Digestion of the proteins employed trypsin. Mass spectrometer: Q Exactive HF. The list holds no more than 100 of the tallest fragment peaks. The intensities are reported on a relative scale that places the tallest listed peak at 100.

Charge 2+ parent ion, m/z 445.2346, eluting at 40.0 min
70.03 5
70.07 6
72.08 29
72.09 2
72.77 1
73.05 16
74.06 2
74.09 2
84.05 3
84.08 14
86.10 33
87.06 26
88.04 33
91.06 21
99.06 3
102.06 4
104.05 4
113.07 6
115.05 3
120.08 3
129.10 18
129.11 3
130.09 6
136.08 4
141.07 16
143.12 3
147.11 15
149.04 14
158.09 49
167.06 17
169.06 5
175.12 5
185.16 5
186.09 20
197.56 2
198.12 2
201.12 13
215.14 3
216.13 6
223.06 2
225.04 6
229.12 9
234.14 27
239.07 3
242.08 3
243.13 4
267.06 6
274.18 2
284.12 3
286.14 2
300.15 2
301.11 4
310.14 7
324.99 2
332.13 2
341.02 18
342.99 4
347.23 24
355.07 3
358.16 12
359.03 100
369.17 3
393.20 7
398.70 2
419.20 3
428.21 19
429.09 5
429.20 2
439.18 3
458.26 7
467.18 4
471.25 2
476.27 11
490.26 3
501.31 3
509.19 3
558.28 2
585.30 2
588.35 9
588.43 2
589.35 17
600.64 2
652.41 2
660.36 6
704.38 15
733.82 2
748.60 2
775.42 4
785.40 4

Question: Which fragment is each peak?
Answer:
imm E-H2O 84.05
imm K-NH3 84.08
imm L/I 86.10
a1 87.06
imm D 88.04
imm E 102.06
y1-H2O 129.10
y1-NH3 130.09
y1 147.11
a2 158.09
b2-NH3 169.06
b2 186.09
y2-H2O 216.13
y2 234.14
int(ADL) 300.15
b3 301.11
y3 347.23
int(DLE) 358.16
int(ADLE) 429.20
y4-H2O 458.26
int(DLEL) 471.25
y4 476.27
y5 589.35
y6 704.38
y7 775.42

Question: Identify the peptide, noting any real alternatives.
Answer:
- NADLELSK (secure, 99%)

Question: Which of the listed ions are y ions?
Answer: y1, y2, y3, y4, y5, y6 and y7.

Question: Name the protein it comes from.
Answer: Glutamine synthetase (BATR1942_06540, A0ABM5LWZ5), residues 262 to 269.